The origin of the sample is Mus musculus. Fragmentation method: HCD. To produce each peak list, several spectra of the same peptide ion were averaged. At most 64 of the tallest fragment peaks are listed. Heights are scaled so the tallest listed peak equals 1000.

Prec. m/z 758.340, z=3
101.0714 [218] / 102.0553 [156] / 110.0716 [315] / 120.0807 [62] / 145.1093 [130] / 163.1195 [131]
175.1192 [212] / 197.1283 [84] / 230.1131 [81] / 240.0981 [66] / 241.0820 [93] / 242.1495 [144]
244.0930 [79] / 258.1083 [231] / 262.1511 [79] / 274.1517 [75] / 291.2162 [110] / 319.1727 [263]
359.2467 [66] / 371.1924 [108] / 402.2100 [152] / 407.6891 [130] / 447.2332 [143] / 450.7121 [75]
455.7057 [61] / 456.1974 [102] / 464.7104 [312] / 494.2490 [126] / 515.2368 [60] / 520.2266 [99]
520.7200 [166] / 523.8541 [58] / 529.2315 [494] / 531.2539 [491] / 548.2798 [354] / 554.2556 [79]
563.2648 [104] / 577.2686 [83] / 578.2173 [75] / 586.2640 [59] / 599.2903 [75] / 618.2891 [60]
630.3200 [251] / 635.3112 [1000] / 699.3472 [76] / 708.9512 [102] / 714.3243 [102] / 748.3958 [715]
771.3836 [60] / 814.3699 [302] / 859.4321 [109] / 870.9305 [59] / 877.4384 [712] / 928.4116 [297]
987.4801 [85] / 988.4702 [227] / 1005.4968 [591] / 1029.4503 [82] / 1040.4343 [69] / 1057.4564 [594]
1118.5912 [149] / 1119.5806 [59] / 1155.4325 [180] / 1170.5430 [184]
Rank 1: (itraq4)-EQEVS(ph)DNELQELSTQGSR [99%]
Mods: an iTRAQ 4-plex tag on the N-terminus and phosphorylation on S5
Elemental formula: C85[13C]3H146N26[15N]O41P
Theoretical neutral mass: 2271.9978 Da
Intensity explained: 72%
Source protein: Clusterin (Clu, Q06890)
Protein positions: 22-39
Protein's organism: Mus musculus
Order not fixed by the main ion series: S5-E8
Peak assignments: 175.12 is y1; 262.15 is y2; 319.17 is y3; 447.23 is y4; 548.28 is y5; 635.31 is y6; 748.40 is y7; 877.44 is y8; 1005.50 is y9; 1118.59 is y10; 274.15 is b1; 402.21 is b2; 531.25 is b3; 630.32 is b4; 1155.43 is b8; 618.29 is y6-NH3; 859.43 is y8-H2O; 987.48 is y9-H2O; 988.47 is y9-NH3; 494.25 is y9-H2O^2+; 699.35 is b5-H3PO4; 814.37 is b6-H3PO4; 928.41 is b7-H3PO4; 1057.46 is b8-H3PO4; 1170.54 is b9-H3PO4; 230.11 is internal TQ; 240.10 is internal QE-H2O; 242.15 is internal LQ; 244.09 is internal NE; 258.11 is internal QE; 371.19 is internal ELQ; 101.07 is imm. Q; 102.06 is imm. E; 145.11 is intact tag; 1119.58 is y10 isotope